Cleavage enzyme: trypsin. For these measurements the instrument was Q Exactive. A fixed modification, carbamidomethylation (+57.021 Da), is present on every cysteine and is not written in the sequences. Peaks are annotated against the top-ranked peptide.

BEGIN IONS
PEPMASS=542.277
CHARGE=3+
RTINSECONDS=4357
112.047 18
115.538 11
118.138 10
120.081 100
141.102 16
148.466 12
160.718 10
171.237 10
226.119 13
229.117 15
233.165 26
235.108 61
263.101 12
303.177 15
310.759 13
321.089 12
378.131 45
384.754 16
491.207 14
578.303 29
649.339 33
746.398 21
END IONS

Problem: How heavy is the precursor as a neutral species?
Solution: The calculation (m/z − 1.00728) × 3 returns 1623.809 Da.

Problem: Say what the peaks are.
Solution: y(3) 303.177, y(5) 578.303, y(6) 649.339, y(7) 746.398, b(2) 263.101, b(3) 378.131, b(4) 491.207, a(2) 235.108, int. AGP 226.119, int. DI 229.117, immonium F 120.081

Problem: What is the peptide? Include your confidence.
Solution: DFDIFIAGPAFQAGR - almost certain, 99%

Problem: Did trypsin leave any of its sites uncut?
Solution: No.